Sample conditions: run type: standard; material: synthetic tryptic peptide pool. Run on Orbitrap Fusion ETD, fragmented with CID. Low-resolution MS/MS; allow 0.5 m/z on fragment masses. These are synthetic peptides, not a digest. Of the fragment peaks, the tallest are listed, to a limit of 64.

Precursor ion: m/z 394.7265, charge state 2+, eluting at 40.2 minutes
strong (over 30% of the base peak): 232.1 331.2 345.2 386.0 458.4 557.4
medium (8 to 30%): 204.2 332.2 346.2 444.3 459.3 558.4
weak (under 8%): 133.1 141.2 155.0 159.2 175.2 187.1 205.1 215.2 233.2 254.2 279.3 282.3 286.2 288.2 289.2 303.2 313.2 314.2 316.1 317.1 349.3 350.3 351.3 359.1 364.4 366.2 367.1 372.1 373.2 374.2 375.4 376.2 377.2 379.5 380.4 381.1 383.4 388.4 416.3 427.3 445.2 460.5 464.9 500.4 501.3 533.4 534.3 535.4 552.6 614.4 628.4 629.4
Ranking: {"C[+57.0215]AVLGLR": "99%"}
PTMs: carbamidomethylation on C1; Mass error: +1.3 ppm; Matched intensity: 82%; Backbone bonds with an ion: 6 of 6; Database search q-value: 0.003; Observed mass: 787.438 Da; Residues whose order the peaks leave open: none
What each peak is: 133.1 a1, 175.2 y1, 204.2 a2, 232.1 b2, 279.3 y5 2+, 288.2 y2, 303.2 a3, 331.2 b3, 345.2 y3, 386.0 precursor-H2O 2+, 416.3 a4, 444.3 b4, 445.2 b4 isotope, 458.4 y4, 459.3 y4 isotope, 557.4 y5, 558.4 y5 isotope, 614.4 b6, 628.4 y6, 629.4 y6 isotope